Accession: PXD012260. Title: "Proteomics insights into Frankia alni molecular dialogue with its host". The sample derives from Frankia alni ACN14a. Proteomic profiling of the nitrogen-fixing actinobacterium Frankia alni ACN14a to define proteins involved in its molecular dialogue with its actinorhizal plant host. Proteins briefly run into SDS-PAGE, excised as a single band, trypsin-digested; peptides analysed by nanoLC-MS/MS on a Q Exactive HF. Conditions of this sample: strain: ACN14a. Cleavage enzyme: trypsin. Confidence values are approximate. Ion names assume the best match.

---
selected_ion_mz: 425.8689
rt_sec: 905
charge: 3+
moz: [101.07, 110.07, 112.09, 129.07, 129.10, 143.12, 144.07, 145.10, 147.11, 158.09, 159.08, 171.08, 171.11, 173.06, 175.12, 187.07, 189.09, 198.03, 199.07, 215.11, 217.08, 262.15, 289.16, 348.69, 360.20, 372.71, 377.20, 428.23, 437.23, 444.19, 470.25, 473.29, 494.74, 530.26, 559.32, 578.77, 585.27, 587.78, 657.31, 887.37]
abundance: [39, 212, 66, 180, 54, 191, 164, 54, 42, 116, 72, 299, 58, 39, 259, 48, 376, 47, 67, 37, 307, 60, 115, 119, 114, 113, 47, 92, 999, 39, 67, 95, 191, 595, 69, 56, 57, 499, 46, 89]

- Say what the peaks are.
  int AG-CO (101.07), immonium R-NH3 (112.09), int AG (129.07), y1-NH3+ (158.09), int DA-CO (159.08), y1+ (175.12), int DA (187.07), a2+ (189.09), b2-H2O+ (199.07), y2-NH3+ (215.11), b2+ (217.08), y3+ (289.16), y4+ (360.20), y7++ (372.71), y8-H2O++ (428.23), y8++ (437.23), y5+ (473.29), y9++ (494.74), y10++ (530.26), y11-H2O++ (578.77), y11++ (587.78)

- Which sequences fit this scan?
  TDADERDLAGGR (confident)

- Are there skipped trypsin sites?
  Missed cleavage count: 1; located after R6.

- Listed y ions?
  y1, y3, y4, y5, y7, y8, y9, y10 and y11.